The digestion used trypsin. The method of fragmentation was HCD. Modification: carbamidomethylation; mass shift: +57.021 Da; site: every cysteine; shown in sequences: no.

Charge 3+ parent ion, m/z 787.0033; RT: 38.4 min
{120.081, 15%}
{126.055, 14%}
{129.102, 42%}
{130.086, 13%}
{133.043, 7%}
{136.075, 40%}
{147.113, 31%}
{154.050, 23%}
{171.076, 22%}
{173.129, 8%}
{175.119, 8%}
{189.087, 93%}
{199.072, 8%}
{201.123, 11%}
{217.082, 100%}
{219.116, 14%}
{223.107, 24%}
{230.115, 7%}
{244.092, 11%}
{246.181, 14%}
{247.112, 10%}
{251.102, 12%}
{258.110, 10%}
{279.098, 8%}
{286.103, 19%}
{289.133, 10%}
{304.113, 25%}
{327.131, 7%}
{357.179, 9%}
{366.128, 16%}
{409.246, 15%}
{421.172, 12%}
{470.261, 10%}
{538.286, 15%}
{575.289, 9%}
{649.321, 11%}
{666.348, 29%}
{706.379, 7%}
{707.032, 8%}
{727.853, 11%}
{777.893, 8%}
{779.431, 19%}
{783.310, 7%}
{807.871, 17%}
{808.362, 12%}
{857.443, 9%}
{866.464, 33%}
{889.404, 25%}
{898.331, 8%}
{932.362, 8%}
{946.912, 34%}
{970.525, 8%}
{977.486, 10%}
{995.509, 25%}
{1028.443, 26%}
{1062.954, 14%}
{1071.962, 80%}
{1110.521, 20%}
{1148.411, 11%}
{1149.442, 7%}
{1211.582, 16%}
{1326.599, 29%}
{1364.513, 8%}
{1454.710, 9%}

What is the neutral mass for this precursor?
The calculation (m/z − 1.00728) × 3 returns 2357.988 Da.

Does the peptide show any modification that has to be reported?
Negative.

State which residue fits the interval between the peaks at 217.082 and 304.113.
The gap amounts to 87.031; the matching residue is serine (S) at residue mass 87.032.

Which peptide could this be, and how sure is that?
{"SESYDYCKDTDESIQEYVK": "firm"}

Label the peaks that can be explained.
y1-H2O	129.10
y1-NH3	130.09
imm. C(cam)	133.04
imm. Y	136.08
y1	147.11
internal SI-CO	173.13
a2	189.09
b2-H2O	199.07
internal SI	201.12
b2	217.08
internal SY-CO	223.11
internal QE-CO	230.12
y2	246.18
internal SY	251.10
internal QE	258.11
internal YD	279.10
b3-H2O	286.10
internal CK	289.13
b3	304.11
internal SYD	366.13
y3	409.25
internal QEY	421.17
y4	538.29
y5-NH3	649.32
y5	666.35
y12^2	727.85
y6	779.43
y13^2	807.87
y7	866.46
y14^2	889.40
y15^2	946.91
y8-H2O	977.49
y8	995.51
y16^2	1028.44
y17-H2O^2	1062.95
y17^2	1071.96
y9	1110.52
b9	1148.41
y10	1211.58
y11	1326.60
b11	1364.51
y12	1454.71

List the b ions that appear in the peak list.
b2, b3, b9 and b11.

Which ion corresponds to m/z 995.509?
m/z 995.509 is identified as y8, representing the last 8 residues (ESIQEYVK), charge 1+.

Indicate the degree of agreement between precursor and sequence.
That is an error of +1.5 ppm, since the calculated m/z is 787.0021.